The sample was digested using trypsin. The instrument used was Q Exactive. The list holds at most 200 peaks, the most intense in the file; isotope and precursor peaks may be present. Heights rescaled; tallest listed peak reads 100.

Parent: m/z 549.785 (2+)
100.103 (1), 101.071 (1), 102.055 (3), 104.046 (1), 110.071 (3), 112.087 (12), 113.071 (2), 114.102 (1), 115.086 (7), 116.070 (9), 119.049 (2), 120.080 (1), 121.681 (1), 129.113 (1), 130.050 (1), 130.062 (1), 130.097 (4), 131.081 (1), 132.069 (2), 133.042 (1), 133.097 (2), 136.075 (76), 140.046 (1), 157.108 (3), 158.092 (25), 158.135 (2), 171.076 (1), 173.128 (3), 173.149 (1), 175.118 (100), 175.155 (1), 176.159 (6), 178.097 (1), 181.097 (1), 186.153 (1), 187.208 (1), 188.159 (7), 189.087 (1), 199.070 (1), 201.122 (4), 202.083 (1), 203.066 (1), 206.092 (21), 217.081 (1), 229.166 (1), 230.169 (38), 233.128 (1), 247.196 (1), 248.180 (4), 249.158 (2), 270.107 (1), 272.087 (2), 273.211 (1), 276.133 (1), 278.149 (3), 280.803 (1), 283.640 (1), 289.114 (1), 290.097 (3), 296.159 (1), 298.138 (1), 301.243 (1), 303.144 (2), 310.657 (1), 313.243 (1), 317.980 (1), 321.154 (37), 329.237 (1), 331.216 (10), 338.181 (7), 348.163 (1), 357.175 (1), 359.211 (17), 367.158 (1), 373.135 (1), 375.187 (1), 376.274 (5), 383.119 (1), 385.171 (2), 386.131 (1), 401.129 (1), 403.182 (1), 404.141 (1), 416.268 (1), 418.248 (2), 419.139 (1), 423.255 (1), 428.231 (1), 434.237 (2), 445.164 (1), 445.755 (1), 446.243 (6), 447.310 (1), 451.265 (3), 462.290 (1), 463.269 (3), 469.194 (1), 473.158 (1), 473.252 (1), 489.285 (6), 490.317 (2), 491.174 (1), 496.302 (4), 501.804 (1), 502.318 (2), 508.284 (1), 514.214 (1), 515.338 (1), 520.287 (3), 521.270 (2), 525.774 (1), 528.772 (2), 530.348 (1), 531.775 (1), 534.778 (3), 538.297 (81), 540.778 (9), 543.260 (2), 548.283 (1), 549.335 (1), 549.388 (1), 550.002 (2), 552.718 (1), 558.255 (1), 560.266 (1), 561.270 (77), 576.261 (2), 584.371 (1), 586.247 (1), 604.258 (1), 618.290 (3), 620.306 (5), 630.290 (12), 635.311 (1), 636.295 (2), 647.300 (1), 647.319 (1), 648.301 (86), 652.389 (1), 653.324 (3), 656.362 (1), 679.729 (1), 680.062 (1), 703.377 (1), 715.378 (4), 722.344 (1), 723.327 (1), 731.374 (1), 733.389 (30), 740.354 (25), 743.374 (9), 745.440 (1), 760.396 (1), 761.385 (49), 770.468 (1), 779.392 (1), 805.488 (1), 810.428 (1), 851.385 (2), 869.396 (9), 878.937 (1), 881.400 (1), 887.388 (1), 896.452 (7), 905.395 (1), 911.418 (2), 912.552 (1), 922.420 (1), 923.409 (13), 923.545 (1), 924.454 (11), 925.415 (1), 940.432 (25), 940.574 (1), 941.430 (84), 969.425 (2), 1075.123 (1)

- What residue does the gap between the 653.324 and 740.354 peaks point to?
  The distance between the peaks is 87.030, which fits the residue mass of serine (S), 87.032.

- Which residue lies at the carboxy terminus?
  It is arginine (R).

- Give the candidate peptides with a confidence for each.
  [TMT6plex]-ESDSIYR (almost certain, 99%)

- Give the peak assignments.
  - y1, 175.118
- y2, 338.181
- y3, 451.265
- y4, 538.297
- y5, 653.324
- y6, 740.354
- b1, 359.211
- b2, 446.243
- b3, 561.270
- b4, 648.301
- b5, 761.385
- b6, 924.454
- y1-H2O, 157.108
- y1-NH3, 158.092
- y2-NH3, 321.154
- y3-NH3, 434.237
- y4-H2O, 520.287
- y4-NH3, 521.270
- y5-H2O, 635.311
- y5-NH3, 636.295
- y6-H2O, 722.344
- y6-NH3, 723.327
- b2-H2O, 428.231
- b3-H2O, 543.260
- b4-H2O, 630.290
- b5-H2O, 743.374
- a1, 331.216
- a2, 418.248
- a4, 620.306
- a5, 733.389
- a6, 896.452
- precursor-H2O++, 540.778
- int. SI-CO, 173.128
- int. SI, 201.122
- int. SD, 203.066
- int. SDS-H2O, 272.087
- int. SDS, 290.097
- int. SDSI, 403.182
- immonium E, 102.055
- immonium R-NH3, 112.087
- immonium R, 129.113
- immonium Y, 136.075
- tag ion, 230.169